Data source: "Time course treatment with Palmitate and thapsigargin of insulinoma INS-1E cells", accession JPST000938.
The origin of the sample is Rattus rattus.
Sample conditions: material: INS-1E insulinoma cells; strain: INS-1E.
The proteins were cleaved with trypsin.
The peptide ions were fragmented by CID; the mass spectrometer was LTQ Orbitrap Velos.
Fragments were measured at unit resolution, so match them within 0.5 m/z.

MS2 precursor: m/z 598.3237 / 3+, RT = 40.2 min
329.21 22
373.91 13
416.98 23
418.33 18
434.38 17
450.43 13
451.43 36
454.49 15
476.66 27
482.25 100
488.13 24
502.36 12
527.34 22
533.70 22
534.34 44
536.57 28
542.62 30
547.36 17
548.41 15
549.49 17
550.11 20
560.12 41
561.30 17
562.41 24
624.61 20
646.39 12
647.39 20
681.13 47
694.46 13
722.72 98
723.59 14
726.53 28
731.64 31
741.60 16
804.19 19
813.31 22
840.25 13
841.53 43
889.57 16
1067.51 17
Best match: (itraq8)-LEM(ox)M(ox)PEFQK(itraq8)
How sure: 45%
Other contenders: (itraq8)-IEM(ox)M(ox)PEFQK(itraq8) (45%)
The sequence fits with Ile and with Leu.
Precursor neutral mass: 1791.949 Da
Matched peaks for the first candidate:
451.43: y1 +K(itraq8)
726.53: y3 +FQ
418.33: b1 +(itraq8)-L
547.36: b2 +E
694.46: b3 +M(ox)
841.53: b4 +M(ox)
1067.51: b6 +PE
534.34: b6++
434.38: y1-NH3
562.41: y2-NH3